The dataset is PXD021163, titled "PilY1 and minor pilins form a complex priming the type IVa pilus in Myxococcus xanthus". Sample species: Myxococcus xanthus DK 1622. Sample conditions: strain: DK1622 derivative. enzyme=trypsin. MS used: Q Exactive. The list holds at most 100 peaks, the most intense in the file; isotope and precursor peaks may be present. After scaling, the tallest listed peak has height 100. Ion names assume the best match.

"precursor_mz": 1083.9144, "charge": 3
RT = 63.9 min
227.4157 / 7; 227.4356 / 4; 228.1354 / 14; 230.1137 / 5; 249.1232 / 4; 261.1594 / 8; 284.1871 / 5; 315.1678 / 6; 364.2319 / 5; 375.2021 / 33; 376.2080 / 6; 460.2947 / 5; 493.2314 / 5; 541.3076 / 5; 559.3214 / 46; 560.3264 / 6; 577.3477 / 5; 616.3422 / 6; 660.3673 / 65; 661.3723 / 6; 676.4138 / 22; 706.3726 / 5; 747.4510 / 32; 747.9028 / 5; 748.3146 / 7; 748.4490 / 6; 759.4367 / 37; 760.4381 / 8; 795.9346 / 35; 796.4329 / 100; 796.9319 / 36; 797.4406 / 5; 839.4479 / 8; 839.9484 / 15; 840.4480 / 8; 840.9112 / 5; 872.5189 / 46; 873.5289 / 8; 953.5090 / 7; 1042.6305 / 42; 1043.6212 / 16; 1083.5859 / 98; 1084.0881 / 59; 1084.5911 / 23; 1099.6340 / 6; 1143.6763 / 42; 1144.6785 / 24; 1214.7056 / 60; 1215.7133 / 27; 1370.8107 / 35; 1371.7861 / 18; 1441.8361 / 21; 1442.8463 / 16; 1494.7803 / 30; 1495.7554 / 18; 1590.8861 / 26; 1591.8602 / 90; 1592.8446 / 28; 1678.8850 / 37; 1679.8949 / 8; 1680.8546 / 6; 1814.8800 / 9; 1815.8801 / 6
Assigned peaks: internal AGV at 228.1354; internal ATG at 230.1137; internal TF at 249.1232; b3 at 364.2319; y5-18 at 541.3076; y5 at 559.3214; y5 iso1 at 560.3264; b5 at 577.3477; y6 at 660.3673; y6 iso1 at 661.3723; b6 at 676.4138; b7 at 747.4510; b7 iso1 at 748.4490; y7 at 759.4367; y7 iso1 at 760.4381; b15^2 at 840.9112; y8 at 872.5189; y8 iso1 at 873.5289; y10 at 1042.6305; b11-18 at 1099.6340; y11 at 1143.6763; y11 iso1 at 1144.6785; y12 at 1214.7056; y12 iso1 at 1215.7133; y14 at 1370.8107; y15 at 1441.8361; y15 iso1 at 1442.8463; b14 at 1494.7803; b15 at 1680.8546
Peptide call: LLHVNVAPATTFDDWQAGVATGILVTPSVTR
Match confidence: firm
Modifications: none; Chemical formula: C147H233N39O44; Monoisotopic mass: 3248.7194 Da; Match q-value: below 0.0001; Neutral mass: 3248.721 Da; Order taken from the database: L1-H3, V4-N5, P8-D14, G18-V19, G22-I23, P27-R31